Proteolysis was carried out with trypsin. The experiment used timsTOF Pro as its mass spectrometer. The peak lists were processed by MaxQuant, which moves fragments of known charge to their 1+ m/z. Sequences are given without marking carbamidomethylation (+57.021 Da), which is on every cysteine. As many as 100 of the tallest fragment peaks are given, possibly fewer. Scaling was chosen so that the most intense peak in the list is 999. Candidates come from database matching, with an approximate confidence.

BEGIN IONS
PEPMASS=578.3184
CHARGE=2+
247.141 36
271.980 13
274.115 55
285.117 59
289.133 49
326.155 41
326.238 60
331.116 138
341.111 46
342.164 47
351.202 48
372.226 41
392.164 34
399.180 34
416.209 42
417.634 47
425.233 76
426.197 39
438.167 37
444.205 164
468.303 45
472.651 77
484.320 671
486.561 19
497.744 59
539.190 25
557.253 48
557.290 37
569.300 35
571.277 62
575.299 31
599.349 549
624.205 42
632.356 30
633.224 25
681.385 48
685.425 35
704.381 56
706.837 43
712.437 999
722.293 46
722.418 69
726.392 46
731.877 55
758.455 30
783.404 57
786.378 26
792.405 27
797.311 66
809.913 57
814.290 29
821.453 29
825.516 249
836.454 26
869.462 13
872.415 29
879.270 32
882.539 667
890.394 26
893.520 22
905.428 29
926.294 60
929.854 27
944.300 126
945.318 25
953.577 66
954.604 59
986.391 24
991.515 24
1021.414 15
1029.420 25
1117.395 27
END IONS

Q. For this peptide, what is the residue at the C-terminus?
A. Arginine, i.e. R.

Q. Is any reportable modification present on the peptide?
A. Modifications to report: none.

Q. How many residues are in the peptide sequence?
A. Peptide length = 11 residues.

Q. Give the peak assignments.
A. y4 (484.32) | y5 +D (599.35) | y6 +L (712.44) | y7 +L (825.52) | y8 +G (882.54) | y9 +A (953.58) | b5 (444.21) | b6 +L (557.29) | b5-H2O (426.20)

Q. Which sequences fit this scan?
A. DSAGLLDPVLR
Posterior probability: 99%

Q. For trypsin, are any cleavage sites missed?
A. Missed cleavages: none.

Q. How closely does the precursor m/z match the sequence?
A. The calculated value is m/z 578.3220, and the resulting error is -6.3 ppm.

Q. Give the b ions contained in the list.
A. b5 and b6.